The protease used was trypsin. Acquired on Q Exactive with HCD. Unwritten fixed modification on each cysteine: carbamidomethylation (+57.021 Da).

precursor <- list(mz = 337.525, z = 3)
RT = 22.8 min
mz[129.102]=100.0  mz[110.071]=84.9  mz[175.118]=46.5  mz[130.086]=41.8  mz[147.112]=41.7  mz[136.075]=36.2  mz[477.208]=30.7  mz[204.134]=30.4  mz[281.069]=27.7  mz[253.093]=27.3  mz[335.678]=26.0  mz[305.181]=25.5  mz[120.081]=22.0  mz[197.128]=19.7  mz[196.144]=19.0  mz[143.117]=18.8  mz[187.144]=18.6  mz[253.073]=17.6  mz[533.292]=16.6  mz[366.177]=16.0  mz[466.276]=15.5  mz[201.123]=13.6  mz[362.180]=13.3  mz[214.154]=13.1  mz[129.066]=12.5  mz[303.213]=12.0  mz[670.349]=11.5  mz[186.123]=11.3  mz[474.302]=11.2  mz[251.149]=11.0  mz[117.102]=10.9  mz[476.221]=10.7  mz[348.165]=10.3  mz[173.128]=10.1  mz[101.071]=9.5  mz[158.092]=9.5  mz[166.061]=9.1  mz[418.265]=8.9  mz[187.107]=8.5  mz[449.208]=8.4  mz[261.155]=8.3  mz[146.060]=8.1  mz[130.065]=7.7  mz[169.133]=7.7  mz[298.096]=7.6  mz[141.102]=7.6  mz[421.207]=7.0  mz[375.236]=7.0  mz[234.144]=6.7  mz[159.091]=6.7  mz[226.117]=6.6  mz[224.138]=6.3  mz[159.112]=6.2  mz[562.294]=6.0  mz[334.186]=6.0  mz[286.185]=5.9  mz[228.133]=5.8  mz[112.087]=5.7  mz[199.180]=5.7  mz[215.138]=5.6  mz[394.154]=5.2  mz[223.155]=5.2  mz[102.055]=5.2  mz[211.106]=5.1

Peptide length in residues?
The peptide has 9 residues.

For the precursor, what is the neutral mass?
In daltons, 1009.553, from (m/z − 1.00728) × 3.

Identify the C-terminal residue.
Lysine, K.

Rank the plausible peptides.
VQIHDITGK
Confidence in the match: 99%
Other candidates: none

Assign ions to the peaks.
imm(Q): 101.071
imm(H): 110.071
y1-H2O: 129.102
y1-NH3: 130.086
y1: 147.112
y2-H2O: 186.123
y2-NH3: 187.107
y4-NH3^2+: 201.123
y2: 204.134
b2-NH3: 211.106
b2: 228.133
y3: 305.181
y6^2+: 335.678
int(IHD): 366.177
y4: 418.265
y5: 533.292
y6: 670.349